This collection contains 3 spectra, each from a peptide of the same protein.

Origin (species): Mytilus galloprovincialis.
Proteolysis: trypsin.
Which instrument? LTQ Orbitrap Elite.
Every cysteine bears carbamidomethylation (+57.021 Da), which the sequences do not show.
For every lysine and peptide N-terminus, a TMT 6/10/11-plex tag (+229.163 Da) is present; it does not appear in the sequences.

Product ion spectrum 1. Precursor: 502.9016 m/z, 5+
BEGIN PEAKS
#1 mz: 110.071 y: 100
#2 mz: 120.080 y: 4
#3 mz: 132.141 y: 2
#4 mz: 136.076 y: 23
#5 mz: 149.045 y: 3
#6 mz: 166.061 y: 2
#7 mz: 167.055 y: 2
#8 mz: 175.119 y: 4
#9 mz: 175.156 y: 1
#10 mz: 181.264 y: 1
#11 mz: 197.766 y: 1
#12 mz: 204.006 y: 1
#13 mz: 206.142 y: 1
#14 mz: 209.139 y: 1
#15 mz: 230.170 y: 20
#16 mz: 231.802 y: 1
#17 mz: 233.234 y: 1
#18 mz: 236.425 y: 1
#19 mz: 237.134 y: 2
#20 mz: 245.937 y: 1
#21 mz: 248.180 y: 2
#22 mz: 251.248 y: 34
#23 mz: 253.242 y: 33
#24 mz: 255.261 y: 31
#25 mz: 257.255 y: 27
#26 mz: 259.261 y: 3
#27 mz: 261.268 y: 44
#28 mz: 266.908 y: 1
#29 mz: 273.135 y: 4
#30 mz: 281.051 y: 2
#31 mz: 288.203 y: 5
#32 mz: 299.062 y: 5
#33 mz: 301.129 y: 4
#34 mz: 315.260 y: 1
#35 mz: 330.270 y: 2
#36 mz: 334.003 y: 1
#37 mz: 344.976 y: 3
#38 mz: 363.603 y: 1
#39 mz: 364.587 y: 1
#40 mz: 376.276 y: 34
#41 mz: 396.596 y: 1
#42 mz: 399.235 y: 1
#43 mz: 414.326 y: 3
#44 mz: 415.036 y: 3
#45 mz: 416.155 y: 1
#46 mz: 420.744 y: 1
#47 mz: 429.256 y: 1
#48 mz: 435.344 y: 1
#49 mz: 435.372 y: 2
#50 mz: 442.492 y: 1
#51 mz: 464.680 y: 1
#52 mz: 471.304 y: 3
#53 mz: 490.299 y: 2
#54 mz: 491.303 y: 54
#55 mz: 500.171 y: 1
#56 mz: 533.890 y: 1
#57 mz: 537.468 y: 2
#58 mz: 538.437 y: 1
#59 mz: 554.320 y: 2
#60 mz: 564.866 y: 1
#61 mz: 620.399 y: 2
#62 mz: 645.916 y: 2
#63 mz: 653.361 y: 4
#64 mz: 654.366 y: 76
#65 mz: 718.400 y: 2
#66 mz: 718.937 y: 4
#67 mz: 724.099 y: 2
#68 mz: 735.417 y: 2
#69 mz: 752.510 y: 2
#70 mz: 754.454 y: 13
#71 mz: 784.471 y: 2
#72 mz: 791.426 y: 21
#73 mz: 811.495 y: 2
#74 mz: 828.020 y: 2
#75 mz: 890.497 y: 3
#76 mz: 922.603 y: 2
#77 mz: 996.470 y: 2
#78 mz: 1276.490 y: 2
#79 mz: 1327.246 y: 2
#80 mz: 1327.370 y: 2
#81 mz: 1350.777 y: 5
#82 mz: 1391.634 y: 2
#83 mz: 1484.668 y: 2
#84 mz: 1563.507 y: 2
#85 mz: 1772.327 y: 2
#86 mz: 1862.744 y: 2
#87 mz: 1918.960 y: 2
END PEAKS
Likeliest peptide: KKDFETAIVHYDK
P(correct): 0.99
Assigned peaks:
110.071  Imm-H
120.080  Imm-F
136.076  Imm-Y
209.139  internal VH-CO
230.170  tag ion
237.134  internal VH
273.135  internal HY-CO
301.129  internal HY
376.276  y1
416.155  internal HYD
491.303  y2
654.366  y3
718.937  b6^2
754.454  b7^2
791.426  y4
890.497  y5

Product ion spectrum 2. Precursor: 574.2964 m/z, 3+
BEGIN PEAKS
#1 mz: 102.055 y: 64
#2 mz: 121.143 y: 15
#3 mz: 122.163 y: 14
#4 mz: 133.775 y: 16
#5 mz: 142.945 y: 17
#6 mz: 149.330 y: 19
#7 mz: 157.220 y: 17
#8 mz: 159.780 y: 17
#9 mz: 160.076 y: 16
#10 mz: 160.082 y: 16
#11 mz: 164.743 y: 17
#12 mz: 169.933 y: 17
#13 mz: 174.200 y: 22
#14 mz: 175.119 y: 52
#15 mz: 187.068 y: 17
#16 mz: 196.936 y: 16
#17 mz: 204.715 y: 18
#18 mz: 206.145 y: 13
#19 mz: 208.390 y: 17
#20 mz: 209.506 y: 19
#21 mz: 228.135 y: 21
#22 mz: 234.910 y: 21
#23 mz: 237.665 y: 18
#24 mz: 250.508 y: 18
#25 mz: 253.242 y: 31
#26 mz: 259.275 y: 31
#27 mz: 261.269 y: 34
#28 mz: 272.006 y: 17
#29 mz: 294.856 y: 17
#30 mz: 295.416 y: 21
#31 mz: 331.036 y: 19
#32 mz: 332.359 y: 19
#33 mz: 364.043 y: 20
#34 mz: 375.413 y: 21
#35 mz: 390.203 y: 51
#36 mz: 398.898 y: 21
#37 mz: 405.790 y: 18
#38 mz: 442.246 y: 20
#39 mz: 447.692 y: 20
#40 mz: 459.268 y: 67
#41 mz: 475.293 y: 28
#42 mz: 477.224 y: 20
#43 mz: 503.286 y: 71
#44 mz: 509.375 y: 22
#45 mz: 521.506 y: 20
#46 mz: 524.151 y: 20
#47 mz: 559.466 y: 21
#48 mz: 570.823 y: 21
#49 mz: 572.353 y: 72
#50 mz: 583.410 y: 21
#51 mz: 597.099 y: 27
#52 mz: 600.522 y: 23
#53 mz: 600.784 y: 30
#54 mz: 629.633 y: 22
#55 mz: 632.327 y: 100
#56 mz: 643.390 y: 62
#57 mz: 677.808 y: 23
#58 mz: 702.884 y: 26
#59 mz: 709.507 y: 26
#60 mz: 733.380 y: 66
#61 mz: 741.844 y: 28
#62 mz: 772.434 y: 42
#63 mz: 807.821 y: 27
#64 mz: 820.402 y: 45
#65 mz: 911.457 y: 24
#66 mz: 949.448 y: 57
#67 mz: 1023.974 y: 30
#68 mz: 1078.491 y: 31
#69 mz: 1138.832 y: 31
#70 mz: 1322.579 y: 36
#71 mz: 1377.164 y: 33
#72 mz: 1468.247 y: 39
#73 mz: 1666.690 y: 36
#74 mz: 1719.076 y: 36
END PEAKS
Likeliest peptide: CIETSEEAINIGR
P(correct): 0.99
Assigned peaks:
102.055  Imm-E
175.119  y1
390.203  b1
442.246  y4-NH3
459.268  y4
475.293  a2
503.286  b2
572.353  y5
632.327  b3
643.390  y6
733.380  b4
772.434  y7
820.402  b5
949.448  b6
1078.491  b7

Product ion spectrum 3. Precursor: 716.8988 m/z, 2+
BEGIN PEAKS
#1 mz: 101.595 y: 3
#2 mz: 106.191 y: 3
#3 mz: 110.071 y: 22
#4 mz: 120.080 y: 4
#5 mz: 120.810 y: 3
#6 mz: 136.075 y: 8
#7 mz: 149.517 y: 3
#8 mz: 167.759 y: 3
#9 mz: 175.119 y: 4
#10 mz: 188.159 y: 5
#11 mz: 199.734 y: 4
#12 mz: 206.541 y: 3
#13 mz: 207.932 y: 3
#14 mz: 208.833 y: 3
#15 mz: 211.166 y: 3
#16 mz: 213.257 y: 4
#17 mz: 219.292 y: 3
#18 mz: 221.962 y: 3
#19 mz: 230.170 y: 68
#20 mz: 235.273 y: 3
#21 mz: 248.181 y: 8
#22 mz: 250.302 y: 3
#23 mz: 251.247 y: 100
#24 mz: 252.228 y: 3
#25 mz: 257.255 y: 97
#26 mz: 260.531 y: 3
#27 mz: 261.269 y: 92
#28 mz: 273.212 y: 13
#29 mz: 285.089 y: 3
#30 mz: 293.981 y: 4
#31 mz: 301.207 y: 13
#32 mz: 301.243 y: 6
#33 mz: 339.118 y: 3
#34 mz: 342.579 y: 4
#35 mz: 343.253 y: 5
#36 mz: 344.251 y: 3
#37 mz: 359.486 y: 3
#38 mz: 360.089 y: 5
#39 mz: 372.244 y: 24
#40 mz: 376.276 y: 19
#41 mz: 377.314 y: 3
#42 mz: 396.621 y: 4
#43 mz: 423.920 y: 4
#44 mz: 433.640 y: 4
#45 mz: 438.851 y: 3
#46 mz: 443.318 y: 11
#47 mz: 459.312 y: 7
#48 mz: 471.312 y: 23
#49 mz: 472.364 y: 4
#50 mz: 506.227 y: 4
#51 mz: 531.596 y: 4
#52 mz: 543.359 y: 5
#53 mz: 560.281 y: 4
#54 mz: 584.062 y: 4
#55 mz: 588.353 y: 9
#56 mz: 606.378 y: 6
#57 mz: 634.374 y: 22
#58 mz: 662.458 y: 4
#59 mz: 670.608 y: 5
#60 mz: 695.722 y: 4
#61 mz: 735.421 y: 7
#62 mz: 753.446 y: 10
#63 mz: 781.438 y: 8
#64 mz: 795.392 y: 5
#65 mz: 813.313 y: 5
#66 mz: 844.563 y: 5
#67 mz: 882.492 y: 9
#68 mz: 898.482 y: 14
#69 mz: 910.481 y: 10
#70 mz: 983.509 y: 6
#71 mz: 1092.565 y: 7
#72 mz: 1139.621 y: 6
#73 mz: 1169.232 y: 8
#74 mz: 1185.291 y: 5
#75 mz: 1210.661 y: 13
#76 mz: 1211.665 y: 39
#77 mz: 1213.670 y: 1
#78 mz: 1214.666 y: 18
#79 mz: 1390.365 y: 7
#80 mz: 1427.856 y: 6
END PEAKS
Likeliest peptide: AAVYFEM[Oxidation]K
P(correct): 0.99
Assigned peaks:
120.080  Imm-F
136.075  Imm-Y
230.170  tag ion
273.212  a1
301.207  b1
344.251  a2
372.244  b2
376.276  y1
443.318  a3
459.312  y2-CH4SO
471.312  b3
588.353  y3-CH4SO
606.378  a4
634.374  b4
735.421  y4-CH4SO
753.446  a5
781.438  b5
882.492  a6
898.482  y5-CH4SO
910.481  b6

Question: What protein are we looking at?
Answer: Stress-induced-phosphoprotein 1 (MGAL_10B006565, A0A8B6HJH3).

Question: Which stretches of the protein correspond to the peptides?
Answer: KKDFETAIVHYDK (255-267), AAVYFEMK (283-290), CIETSEEAINIGR (295-307).

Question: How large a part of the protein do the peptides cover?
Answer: The sequence coverage is 34 of 557 residues, equal to 6%.